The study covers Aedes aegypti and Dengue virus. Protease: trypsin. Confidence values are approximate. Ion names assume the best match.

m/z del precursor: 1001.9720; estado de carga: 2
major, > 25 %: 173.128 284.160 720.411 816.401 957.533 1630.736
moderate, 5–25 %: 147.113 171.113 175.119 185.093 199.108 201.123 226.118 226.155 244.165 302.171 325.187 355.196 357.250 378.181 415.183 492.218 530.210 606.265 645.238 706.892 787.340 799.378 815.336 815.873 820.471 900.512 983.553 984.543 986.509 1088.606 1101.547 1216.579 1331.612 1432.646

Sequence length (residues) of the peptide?
Residues: 19.

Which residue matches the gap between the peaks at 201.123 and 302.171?
Spacing 101.048 -> threonine (T), residue mass 101.048.

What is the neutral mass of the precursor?
A neutral mass of 2001.929 Da follows from (m/z − 1.00728) × 2.

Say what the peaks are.
m/z 147.11: y(1)
m/z 378.18: y(3)
m/z 492.22: y(4)
m/z 606.27: y(5)
m/z 816.40: y(7)
m/z 986.51: y(9)
m/z 1101.55: y(10)
m/z 1216.58: y(11)
m/z 1432.65: y(13)
m/z 1630.74: y(15)
m/z 815.87: y(15)++
m/z 201.12: b(2)
m/z 302.17: b(3)
m/z 799.38: y(7)-NH3
m/z 284.16: b(3)-H2O
m/z 355.20: b(4)-H2O
m/z 173.13: a(2)
m/z 171.11: int GL
m/z 199.11: int PT
m/z 325.19: int PIN
m/z 415.18: int PTTD
m/z 530.21: int PTTDD
m/z 645.24: int PTTDDD

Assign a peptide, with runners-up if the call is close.
SITAPTTDDDGLPINNC(cam)AK, high

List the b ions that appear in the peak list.
b2 and b3.

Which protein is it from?
Sortilin-related receptor (5579851, A0A6I8T8D6, Aedes aegypti), residues 476 to 494; number of other genes with the same peptide: 1.